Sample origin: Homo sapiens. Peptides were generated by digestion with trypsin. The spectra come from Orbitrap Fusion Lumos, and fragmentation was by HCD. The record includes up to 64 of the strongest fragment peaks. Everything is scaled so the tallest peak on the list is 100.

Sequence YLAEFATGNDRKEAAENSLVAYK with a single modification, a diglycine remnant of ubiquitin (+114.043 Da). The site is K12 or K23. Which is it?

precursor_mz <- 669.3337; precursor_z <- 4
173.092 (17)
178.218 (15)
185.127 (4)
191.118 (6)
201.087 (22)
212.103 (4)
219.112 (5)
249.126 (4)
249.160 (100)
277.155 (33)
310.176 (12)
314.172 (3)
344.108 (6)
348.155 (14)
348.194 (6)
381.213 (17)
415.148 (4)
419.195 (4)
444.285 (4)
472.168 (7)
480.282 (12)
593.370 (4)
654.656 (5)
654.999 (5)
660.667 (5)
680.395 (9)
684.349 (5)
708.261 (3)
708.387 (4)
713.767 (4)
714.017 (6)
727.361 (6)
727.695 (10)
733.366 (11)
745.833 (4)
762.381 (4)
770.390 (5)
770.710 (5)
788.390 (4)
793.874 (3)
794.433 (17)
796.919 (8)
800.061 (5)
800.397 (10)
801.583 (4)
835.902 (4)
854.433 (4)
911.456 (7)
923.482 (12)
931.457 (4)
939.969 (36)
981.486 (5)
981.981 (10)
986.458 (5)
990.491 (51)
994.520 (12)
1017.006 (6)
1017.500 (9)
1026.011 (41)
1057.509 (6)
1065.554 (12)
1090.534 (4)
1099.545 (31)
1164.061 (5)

K12 is the site: YLAEFATGNDRK[+114.0429]EAAENSLVAYK. K12 fits y2 at 310.176, y3 at 381.213 and y9 at 994.520; the alternative, K23, fails to.

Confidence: firm
Peak labels:
173.092 → internal-AT
185.127 → internal-LA
191.118 → internal-FA-CO
201.087 → internal-AE
219.112 → internal-FA
249.160 → a2
277.155 → b2
310.176 → y2
314.172 → internal-LAE
348.155 → internal-AEF
348.194 → b3
381.213 → y3
419.195 → internal-AEFA
480.282 → y4
593.370 → y5
660.667 → y17³⁺
680.395 → y6
684.349 → y18³⁺
733.366 → y19³⁺
794.433 → y7
796.919 → y13²⁺
800.061 → y21³⁺
800.397 → y21³⁺ isotope
854.433 → y14²⁺
911.456 → y15²⁺
923.482 → y8
931.457 → y16-NH3²⁺
939.969 → y16²⁺
981.486 → y17-H2O²⁺
981.981 → y17-NH3²⁺
990.491 → y17²⁺
994.520 → y9
1017.006 → y18-H2O²⁺
1017.500 → y18-NH3²⁺
1026.011 → y18²⁺
1065.554 → y10
1090.534 → y19-H2O²⁺
1099.545 → y19²⁺
1164.061 → y20²⁺